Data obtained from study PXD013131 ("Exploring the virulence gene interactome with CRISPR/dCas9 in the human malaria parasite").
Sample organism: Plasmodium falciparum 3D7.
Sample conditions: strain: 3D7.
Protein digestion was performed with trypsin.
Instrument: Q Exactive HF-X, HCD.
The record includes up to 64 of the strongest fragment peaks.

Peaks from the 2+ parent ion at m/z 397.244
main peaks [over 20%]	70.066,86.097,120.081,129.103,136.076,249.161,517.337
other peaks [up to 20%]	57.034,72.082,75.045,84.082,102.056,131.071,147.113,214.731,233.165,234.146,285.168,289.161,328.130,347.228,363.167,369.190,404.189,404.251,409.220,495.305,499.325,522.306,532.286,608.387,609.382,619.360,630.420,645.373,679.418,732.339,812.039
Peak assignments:
m/z 84.082: K-NH3 immonium
m/z 86.097: L/I immonium
m/z 129.103: y1-H2O
m/z 136.076: Y immonium
m/z 147.113: y1
m/z 234.146: y2
m/z 249.161: a2
m/z 347.228: y3
m/z 404.251: y4
m/z 499.325: y5-H2O
m/z 517.337: y5
m/z 630.420: y6
Assignment: YIIGLSK
Confidence in the match: 95%
Chemical formula: C38H64N8O10 | Calculated monoisotopic mass: 792.4745 Da | Matched intensity: 56% | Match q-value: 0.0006 | Measured neutral mass: 792.473 Da